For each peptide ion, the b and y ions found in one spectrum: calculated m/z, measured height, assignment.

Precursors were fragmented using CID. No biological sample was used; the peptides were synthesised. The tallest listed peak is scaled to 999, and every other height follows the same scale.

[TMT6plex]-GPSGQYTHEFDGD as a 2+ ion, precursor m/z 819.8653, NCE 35
287.1917  10 <b1+>
453.1616  20 <y4+>
471.2765  20 <b3+>
492.1907  10 <y8++>
528.2979  30 <b4+>
529.2668  230 <b8++>
556.2200  20 <y9++>
582.2042  40 <y5+>
584.7307  40 <y10++>
593.7881  739 <b9++>
628.2467  30 <y11++>
656.3565  160 <b5+>
667.3223  350 <b10++>
676.7731  10 <y12++>
719.2631  140 <y6+>
724.8358  999 <b11++>
753.3466  480 <b12++>
920.4675  290 <b7+>
983.3741  40 <y8+>
1057.5264  180 <b8+>
1186.5690  50 <b9+>

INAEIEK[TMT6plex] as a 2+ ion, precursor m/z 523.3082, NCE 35
228.1343  150 <b2+>
299.1714  110 <b3+>
376.2757  380 <y1+>
409.7447  120 <y5++>
428.2140  390 <b4+>
466.7661  80 <y6++>
505.3183  999 <y2+>
541.2980  260 <b5+>
618.4024  490 <y3+>
670.3406  150 <b6+>
747.4450  200 <y4+>
818.4821  290 <y5+>

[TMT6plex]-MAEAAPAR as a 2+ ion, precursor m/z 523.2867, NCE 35
175.1190  210 <y1+>
246.1561  20 <y2+>
307.6665  10 <y6++>
343.2088  90 <y3+>
361.2107  250 <b1+>
414.2459  90 <y4+>
432.2478  180 <b2+>
485.2831  809 <y5+>
561.2904  699 <b3+>
614.3256  180 <y6+>
632.3275  380 <b4+>
685.3628  450 <y7+>
703.3646  999 <b5+>
800.4174  80 <b6+>
871.4545  380 <b7+>

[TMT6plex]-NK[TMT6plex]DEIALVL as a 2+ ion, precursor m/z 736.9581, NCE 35
473.2739  60 <b4++>
529.8160  90 <b5++>
565.3552  340 <y8++>
621.8765  999 <b7++>
657.4182  70 <y6+>
671.4108  989 <b8++>
816.4980  30 <b3+>
1058.6246  10 <b5+>
1129.6617  20 <b6+>
1242.7458  20 <b7+>

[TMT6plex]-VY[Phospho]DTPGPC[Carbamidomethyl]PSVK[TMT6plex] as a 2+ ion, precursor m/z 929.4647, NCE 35
329.2386  40 <b1+>
376.2757  230 <y1+>
475.3441  50 <y2+>
535.7969  20 <y8++>
562.3762  20 <y3+>
572.2683  70 <b2+>
586.3207  30 <y9++>
659.4290  350 <y4+>
687.2952  999 <b3+>
788.3429  290 <b4+>
819.4596  20 <y5+>
885.3957  80 <b5+>
916.5123  110 <y6+>
942.4171  80 <b6+>
973.5338  210 <y7+>
1039.4698  20 <b7+>
1070.5865  699 <y8+>
1171.6343  719 <y9+>
1199.5005  150 <b8+>
1286.6613  30 <y10+>
1383.5853  10 <b10+>
1482.6538  40 <b11+>
1529.6909  40 <y11+>